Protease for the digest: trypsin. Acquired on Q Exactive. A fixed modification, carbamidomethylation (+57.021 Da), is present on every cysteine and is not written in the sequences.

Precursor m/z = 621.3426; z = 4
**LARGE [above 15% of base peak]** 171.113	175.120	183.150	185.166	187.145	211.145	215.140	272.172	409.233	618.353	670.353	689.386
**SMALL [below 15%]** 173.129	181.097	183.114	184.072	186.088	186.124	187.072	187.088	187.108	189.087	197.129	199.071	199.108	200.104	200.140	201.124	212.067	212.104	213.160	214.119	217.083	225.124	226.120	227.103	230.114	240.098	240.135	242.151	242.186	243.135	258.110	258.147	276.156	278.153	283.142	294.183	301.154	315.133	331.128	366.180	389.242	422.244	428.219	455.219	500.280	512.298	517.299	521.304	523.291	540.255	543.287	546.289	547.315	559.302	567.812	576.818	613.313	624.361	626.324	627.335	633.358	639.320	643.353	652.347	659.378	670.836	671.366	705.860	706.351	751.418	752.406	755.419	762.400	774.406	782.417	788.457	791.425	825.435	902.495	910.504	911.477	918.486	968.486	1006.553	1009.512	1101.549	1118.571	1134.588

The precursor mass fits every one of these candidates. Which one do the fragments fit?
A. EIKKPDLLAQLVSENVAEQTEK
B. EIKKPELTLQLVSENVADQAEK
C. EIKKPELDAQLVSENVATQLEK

C, peptide EIKKPELDAQLVSENVATQLEK. Matched b and y ions per candidate: 2 for A, 2 for B and 11 for C.

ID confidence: 99%
Peak identities: 215.140 (a2); 225.124 (b2-H2O); 243.135 (b2); 258.147 (y2-H2O); 276.156 (y2); 283.142 (internal ATQ-H2O); 301.154 (internal ATQ); 315.133 (internal DAQ); 331.128 (internal SEN); 389.242 (y3); 428.219 (internal LDAQ); 455.219 (internal PELD); 517.299 (y4); 567.812 (b10-H2O^2); 576.818 (b10^2); 618.353 (y5); 624.361 (b11-H2O^2); 633.358 (b11^2); 689.386 (y6); 782.417 (b14-NH3^2); 788.457 (y7); 902.495 (y8); 1006.553 (b9-H2O); 1101.549 (y10-NH3); 1118.571 (y10)